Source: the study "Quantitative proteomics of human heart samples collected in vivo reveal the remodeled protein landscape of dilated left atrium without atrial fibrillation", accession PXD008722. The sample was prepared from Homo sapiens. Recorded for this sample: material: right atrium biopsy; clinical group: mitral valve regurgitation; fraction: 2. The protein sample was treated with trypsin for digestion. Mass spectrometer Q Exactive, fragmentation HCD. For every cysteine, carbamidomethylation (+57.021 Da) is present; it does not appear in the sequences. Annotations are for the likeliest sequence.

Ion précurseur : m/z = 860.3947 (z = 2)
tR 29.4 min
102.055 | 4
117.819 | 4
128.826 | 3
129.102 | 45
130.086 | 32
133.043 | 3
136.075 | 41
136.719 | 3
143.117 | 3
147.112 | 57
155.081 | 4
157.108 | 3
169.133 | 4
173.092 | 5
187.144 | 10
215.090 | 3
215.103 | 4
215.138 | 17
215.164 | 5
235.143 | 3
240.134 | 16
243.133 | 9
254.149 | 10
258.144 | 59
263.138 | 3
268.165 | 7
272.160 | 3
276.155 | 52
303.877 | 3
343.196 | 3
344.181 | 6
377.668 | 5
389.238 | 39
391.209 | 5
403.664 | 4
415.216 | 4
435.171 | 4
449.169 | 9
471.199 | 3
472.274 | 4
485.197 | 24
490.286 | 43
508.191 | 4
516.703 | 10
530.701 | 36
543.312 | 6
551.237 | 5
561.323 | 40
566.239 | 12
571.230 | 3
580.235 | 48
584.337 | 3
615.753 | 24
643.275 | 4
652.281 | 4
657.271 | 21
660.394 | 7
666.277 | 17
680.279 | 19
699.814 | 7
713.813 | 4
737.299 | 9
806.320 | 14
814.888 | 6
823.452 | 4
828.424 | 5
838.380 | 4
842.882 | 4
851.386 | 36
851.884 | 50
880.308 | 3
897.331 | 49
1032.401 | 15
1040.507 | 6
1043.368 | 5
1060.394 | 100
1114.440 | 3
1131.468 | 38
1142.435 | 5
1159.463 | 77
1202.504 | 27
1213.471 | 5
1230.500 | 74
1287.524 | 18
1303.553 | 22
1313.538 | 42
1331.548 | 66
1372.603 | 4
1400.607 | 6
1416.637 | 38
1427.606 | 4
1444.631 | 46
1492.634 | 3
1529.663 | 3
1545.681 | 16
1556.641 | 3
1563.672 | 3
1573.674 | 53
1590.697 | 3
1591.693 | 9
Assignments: 102.055 imm E | 129.102 y1-H2O | 130.086 y1-NH3 | 133.043 imm C(cam) | 136.075 imm Y | 147.112 y1 | 155.081 int. AT-H2O | 173.092 int. AT | 187.144 int. TL-CO | 215.138 int. TL | 235.143 int. YV-CO | 243.133 int. LE | 254.149 int. VAT-H2O | 258.144 y2-H2O | 263.138 int. YV | 272.160 int. VAT | 276.155 y2 | 344.181 int. TLE | 389.238 y3 | 391.209 b3 | 415.216 int. ATLE | 449.169 b7++ | 472.274 y4-H2O | 490.286 y4 | 530.701 b8++ | 543.312 y5-H2O | 551.237 b4 | 561.323 y5 | 571.230 b9-H2O++ | 580.235 b9++ | 615.753 b10++ | 652.281 a5 | 657.271 b11-H2O++ | 660.394 y6 | 666.277 b11++ | 680.279 b5 | 713.813 b12-H2O++ | 737.299 b6 | 823.452 y7 | 851.386 precursor-H2O++ | 851.884 precursor-NH3++ | 880.308 b7-NH3 | 897.331 b7 | 1032.401 a8 | 1040.507 y9 | 1043.368 b8-NH3 | 1060.394 b8 | 1131.468 a9 | 1142.435 b9-NH3 | 1159.463 b9 | 1202.504 a10 | 1213.471 b10-NH3 | 1230.500 b10 | 1303.553 a11 | 1313.538 b11-H2O | 1331.548 b11 | 1416.637 a12 | 1427.606 b12-NH3 | 1444.631 b12 | 1492.634 y12 | 1545.681 a13 | 1556.641 b13-NH3 | 1563.672 y13 | 1573.674 b13
Top candidate: RAYCEGCYVATLEK
Chance of being right: 0.99
Modified residues: only the fixed ones
Precursor mass error: -0.5 ppm
Backbone bonds with an ion: 13 of 13
From protein: Thyroid receptor-interacting protein 6 (TRIP6, Q15654)
Neutral mass: 1718.775 Da